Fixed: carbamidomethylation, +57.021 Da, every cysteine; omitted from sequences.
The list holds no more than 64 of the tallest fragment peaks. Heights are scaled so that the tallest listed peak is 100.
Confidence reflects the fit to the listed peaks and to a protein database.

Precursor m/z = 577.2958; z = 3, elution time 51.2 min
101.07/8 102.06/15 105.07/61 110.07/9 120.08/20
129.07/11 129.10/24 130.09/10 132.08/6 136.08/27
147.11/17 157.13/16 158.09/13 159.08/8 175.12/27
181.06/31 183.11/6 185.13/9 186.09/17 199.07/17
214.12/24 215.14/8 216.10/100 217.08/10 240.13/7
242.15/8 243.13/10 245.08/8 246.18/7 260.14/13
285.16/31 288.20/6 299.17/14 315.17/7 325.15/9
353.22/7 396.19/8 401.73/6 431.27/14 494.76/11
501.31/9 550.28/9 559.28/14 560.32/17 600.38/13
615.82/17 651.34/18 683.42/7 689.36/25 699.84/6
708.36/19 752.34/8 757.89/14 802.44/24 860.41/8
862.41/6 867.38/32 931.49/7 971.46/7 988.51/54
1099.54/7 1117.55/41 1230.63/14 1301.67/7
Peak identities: y1 (147.11) | y3 (431.27) | y4 (560.32) | y5 (689.36) | y6 (802.44) | y6++ (401.73) | y7 (931.49) | y8 (988.51) | y8++ (494.76) | y9 (1117.55) | y9++ (559.28) | y10 (1230.63) | y10++ (615.82) | y11 (1301.67) | y11++ (651.34) | y12++ (708.36) | y13++ (757.89) | b2 (216.10) | b3 (315.17) | y1-H2O (129.10) | y1-NH3 (130.09) | y9-H2O (1099.54) | y9-H2O++ (550.28) | y12-NH3++ (699.84) | b2-NH3 (199.07) | internal AL-CO (157.13) | internal NA-CO (158.09) | internal AL (185.13) | internal NA (186.09) | internal VN (214.12) | internal LE-CO (215.14) | internal LE (243.13) | internal VNA (285.16) | internal NAL (299.17) | imm(Q) (101.07) | imm(E) (102.06)
Leading candidate: SQVNALEGELEEQRK
Reliability: 99%
Modifications: none; Formula: C71H120N22O28; Calculated mass: 1728.8642 Da; Cleavages seen: 12 of 14; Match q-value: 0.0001; Protein match: Huntingtin-interacting protein 1-related protein (HIP1R, O75146); Species: Homo sapiens; Order taken from the database: S1-Q2, Q13-R14

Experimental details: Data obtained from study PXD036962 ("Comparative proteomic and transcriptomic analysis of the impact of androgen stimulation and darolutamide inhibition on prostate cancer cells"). The sample was obtained from Homo sapiens. Conditions of this sample: strain: VCaP; material: prostate cancer cell line. Protein digestion was performed with trypsin. Data were collected with HCD fragmentation on Q Exactive Plus.